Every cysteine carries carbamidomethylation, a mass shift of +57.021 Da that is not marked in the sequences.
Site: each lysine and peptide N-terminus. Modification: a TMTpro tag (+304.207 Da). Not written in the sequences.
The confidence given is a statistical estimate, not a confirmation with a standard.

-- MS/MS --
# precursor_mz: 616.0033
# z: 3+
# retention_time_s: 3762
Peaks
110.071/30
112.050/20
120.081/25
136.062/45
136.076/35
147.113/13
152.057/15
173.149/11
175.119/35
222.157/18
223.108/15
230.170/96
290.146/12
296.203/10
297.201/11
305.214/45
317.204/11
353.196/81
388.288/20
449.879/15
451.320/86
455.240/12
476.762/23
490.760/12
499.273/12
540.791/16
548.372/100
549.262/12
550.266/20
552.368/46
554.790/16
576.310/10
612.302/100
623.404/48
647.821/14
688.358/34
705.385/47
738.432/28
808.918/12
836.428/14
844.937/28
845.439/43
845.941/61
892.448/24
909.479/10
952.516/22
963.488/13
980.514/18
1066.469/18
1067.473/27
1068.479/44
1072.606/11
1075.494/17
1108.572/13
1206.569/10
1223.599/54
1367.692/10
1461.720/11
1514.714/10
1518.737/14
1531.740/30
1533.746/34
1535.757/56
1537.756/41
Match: REDFGAQDATK
Match probability: 99%
Formula: C67[13C]14H130N18[15N]4O26; Precursor error: +0.2 ppm; Cleavages seen: 7 of 10; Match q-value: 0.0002; Measured neutral mass: 1844.988 Da; Stretches of unproven order: R1-D3, F4-G5
What each peak is:
m/z 451.320: y1 +K
m/z 552.368: y2 +T
m/z 623.404: y3 +A
m/z 738.432: y4 +D
m/z 705.385: b3 +RED
m/z 353.196: b3++
m/z 909.479: b5 +FG
m/z 455.240: b5++
m/z 980.514: b6 +A
m/z 490.760: b6++
m/z 1108.572: b7 +Q
m/z 554.790: b7++
m/z 1223.599: b8 +D
m/z 612.302: b8++
m/z 647.821: b9++ +A
m/z 688.358: b3-NH3
m/z 892.448: b5-NH3
m/z 963.488: b6-NH3
m/z 1206.569: b8-NH3
m/z 952.516: a6
m/z 120.081: F immonium
m/z 305.214: whole tag

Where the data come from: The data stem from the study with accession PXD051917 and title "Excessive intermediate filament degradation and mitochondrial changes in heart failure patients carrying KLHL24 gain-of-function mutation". Species: Homo sapiens. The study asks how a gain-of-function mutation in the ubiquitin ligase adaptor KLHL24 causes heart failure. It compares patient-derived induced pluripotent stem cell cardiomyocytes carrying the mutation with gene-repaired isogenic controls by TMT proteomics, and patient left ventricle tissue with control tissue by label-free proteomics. Digestion of the proteins employed trypsin. Peptides were fragmented with HCD and the spectra were recorded on Orbitrap Exploris 480.